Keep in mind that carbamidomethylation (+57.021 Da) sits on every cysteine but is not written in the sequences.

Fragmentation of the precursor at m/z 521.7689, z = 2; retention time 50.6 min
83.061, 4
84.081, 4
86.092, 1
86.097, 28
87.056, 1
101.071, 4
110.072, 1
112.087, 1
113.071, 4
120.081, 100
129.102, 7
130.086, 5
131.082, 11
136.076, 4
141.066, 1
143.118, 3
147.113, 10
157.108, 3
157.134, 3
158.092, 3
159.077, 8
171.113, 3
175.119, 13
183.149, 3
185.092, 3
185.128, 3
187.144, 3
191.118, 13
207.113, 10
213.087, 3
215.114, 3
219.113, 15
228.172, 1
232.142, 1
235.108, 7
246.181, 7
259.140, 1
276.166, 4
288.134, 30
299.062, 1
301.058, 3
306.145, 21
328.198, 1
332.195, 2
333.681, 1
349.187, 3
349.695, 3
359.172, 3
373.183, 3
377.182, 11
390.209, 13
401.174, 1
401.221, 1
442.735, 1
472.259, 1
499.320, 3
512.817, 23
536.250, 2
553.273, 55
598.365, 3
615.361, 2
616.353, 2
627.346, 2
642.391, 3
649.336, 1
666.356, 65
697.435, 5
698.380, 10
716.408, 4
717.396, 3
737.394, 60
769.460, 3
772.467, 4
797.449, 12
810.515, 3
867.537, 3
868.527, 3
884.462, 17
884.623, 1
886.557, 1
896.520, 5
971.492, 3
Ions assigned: imm(L/I) (86.10) | imm(N) (87.06) | imm(R-NH3) (112.09) | imm(F) (120.08) | a2 (131.08) | imm(Y) (136.08) | b2-H2O (141.07) | y1-H2O (157.11) | internal AL-CO (157.13) | y1-NH3 (158.09) | b2 (159.08) | y1 (175.12) | internal AL (185.13) | internal FA-CO (191.12) | internal SF-CO (207.11) | internal FA (219.11) | internal SF (235.11) | y2-NH3 (259.14) | y2 (276.17) | b3-H2O (288.13) | b3 (306.15) | internal FAL (332.20) | y5++ (333.68) | a4 (349.19) | b4-H2O (359.17) | y3-NH3 (373.18) | b4 (377.18) | y3 (390.21) | y7++ (442.74) | b5-H2O (472.26) | y4-NH3 (536.25) | y4 (553.27) | y5-NH3 (649.34) | y5 (666.36) | y6 (737.39) | y7 (884.46) | y8 (971.49)
Possible peptides: {"ASFALYNTR": "confident"}
PTMs: none | Theoretical neutral mass: 1041.5243 Da | Mass error: -1.1 ppm | Backbone bonds with an ion: 8 of 8 | Observed mass: 1041.523 Da
Probably co-isolated: RITLNVIGR, charge 2, m/z 521.33; its peaks: y2 (232.14) | b5 (598.37) | b6 (697.44) | y7 (772.47) | b7 (810.52) | b8 (867.54)

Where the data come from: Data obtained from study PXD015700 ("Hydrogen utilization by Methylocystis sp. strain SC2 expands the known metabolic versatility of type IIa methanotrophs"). Species: Methylocystis hydrogenophila. The sample: strain: SC2; material: cells. Protease used: trypsin. The mass spectrometer was Q Exactive.